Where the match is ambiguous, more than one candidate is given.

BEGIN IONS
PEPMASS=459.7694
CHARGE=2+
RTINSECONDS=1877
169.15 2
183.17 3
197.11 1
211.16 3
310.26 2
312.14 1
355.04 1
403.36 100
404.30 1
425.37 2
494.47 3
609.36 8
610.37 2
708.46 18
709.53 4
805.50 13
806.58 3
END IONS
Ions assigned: y2 (310.26), y4 (494.47), y6 (708.46), b2 (211.16), b4 (425.37), b6 (609.36), a2 (183.17), b6 iso1 (610.37), y6 iso1 (709.53)
Proposed sequence: [Gln->pyro-Glu]-QVTLIAYK, probability 0.99
Intensity explained: 26%
Cleavages seen: 3 of 7
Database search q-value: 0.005
Protein match: Lipoprotein (MXAN_0962, Q1DDQ0)
Protein positions: 494-501
Observed mass: 917.524 Da
Stretches of unproven order: Q1-V2, T3-L4, I5-A6, Y7-K8

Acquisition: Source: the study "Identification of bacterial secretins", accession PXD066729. The sample: organism: Oscillatoria lutea; material: cell envelope. The digestion used trypsin. The instrument was LTQ Orbitrap Elite, and the fragmentation method was CID. Expect fragment mass errors of up to 0.5 m/z.